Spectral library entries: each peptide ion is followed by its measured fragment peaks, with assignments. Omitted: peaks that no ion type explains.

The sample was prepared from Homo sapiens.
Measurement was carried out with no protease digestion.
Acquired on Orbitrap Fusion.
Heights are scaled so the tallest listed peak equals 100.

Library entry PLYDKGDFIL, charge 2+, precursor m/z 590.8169
1180.623 | 100 prec
1083.567 | 1 y9
1049.527 | 8 b9
1021.534 | 7 a9
970.484 | 6 y8
936.442 | 9 b8
908.450 | 2 a8
789.376 | 2 b7
489.234 | 1 b4
211.144 | 3 b2
183.149 | 6 a2
132.102 | 1 y1
120.081 | 1 imm F
86.095 | 4 imm L/I
Probability correct: 99%

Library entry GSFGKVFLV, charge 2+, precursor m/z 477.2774
953.543 | 26 prec
836.466 | 100 b8
818.458 | 5 b8-H2O
809.491 | 59 y7
723.384 | 54 b7
662.423 | 30 y6
576.315 | 11 b6
558.304 | 7 b6-H2O
432.261 | 8 FGKV internal
333.192 | 4 FGK internal
274.119 | 7 b3-H2O
247.144 | 4 VF internal
231.170 | 12 y2
145.060 | 9 b2
120.081 | 51 imm F
118.086 | 36 y1
117.066 | 7 a2
86.096 | 94 imm L/I
84.080 | 13 imm K-NH3
Probability correct: 99%

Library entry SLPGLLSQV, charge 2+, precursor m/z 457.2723
796.458 | 9 b8
778.446 | 4 b8-H2O
713.420 | 100 y7
696.396 | 5 y7-NH3
668.397 | 3 b7
650.387 | 3 b7-H2O
596.341 | 26 PGLLSQ internal
581.366 | 11 b6
563.356 | 7 b6-H2O
468.282 | 17 b5
450.272 | 11 b5-H2O
446.261 | 6 y4
440.287 | 3 a5
381.250 | 23 LPGL internal
355.198 | 5 b4
337.188 | 5 b4-H2O
333.177 | 15 y3
316.151 | 10 y3-NH3
268.166 | 38 LPG internal
246.145 | 5 y2
229.119 | 9 y2-NH3
228.134 | 5 y2-H2O
216.098 | 10 SQ internal
201.124 | 29 b2
198.087 | 3 SQ-H2O internal
183.113 | 7 b2-H2O
173.128 | 74 a2
155.082 | 30 PG internal
118.086 | 20 y1
101.071 | 8 imm Q
86.096 | 37 imm L/I
84.044 | 12 imm Q-NH3
Probability correct: 99%